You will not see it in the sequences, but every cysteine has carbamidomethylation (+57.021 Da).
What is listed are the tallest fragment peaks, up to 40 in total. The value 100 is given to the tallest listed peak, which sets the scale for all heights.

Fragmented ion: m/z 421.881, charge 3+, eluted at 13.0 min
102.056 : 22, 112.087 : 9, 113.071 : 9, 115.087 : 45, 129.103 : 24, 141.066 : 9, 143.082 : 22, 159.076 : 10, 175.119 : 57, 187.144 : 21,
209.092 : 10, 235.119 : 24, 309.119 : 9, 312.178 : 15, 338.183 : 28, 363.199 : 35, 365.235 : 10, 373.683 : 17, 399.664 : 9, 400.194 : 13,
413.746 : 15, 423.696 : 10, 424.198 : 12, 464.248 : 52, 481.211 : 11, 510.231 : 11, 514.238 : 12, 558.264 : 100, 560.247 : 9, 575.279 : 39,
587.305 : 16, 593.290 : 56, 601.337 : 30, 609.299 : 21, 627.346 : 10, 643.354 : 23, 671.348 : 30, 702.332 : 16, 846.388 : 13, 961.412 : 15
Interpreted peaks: 102.056 -> E immonium, 112.087 -> R-NH3 immonium, 141.066 -> internal TG-H2O, 159.076 -> internal TG, 175.119 -> y1, 363.199 -> y3, 400.194 -> b4, 464.248 -> y4, 558.264 -> b6, 575.279 -> y5-H2O, 593.290 -> y5, 643.354 -> a7, 671.348 -> b7
Best match: GRADTGLETSTR, 0.99
PTMs: none | Monoisotopic mass: 1262.6215 Da | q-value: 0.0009 | Protein match: Double-strand break repair protein MRE11 (MRE11, P49959) | Residues: 593-604 | Precursor neutral mass: 1262.621 Da | Order taken from the database: G1-D4, T5-G6, S10-T11
Probable co-eluting peptide: AAGTDGSDFQHR (3+, m/z 421.19): 143.082 -> b2, 312.178 -> y2, 587.305 -> y4, 702.332 -> y5, 846.388 -> y7, 961.412 -> y8

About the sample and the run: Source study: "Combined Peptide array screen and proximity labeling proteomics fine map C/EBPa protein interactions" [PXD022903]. The sample was sourced from Homo sapiens. The proteins had been digested by trypsin. Fragmentation was done with HCD.